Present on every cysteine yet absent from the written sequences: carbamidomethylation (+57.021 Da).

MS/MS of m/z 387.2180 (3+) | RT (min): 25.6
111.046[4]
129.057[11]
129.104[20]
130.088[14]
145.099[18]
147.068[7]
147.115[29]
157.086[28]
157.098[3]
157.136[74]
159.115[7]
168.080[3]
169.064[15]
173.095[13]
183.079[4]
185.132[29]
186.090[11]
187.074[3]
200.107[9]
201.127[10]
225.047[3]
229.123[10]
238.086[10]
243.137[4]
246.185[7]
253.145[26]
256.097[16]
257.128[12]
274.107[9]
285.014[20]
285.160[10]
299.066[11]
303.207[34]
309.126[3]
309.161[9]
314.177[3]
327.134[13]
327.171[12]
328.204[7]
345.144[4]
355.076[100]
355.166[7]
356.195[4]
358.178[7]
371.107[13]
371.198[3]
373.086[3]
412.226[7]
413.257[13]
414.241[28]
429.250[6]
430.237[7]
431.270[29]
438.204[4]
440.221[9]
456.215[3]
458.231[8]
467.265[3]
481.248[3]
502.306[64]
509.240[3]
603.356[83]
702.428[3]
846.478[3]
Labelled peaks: 147.115 y1 | 246.185 y2 | 303.207 y3 | 431.270 y4 | 502.306 y5 | 603.356 y6 | 702.428 y7 | 846.478 y9 | 185.132 b2 | 314.177 b3 | 371.198 b4 | 458.231 b5 | 129.104 y1-H2O | 130.088 y1-NH3 | 413.257 y4-H2O | 414.241 y4-NH3 | 440.221 b5-H2O | 157.136 a2 | 430.237 a5 | 145.099 int TA-CO | 157.098 int GV | 169.064 int EG-H2O | 173.095 int TA | 186.090 int QG | 187.074 int EG | 200.107 int AQ | 201.127 int VT | 243.137 int IE | 256.097 int EGS-H2O | 257.128 int AQG | 274.107 int EGS | 285.160 int QGV | 358.178 int TAQG
Best candidate: AIEGSVTAQGVK (confidence 0.99)
Modifications: none | Precursor mass error: +6.6 ppm | Share of listed intensity explained: 63% | Cleavages seen: 10 of 11 | Organism: Homo sapiens | Order not shown by the fragments: A1-I2

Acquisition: Species of origin: Homo sapiens. Protease used: trypsin. Method used for fragmentation: HCD.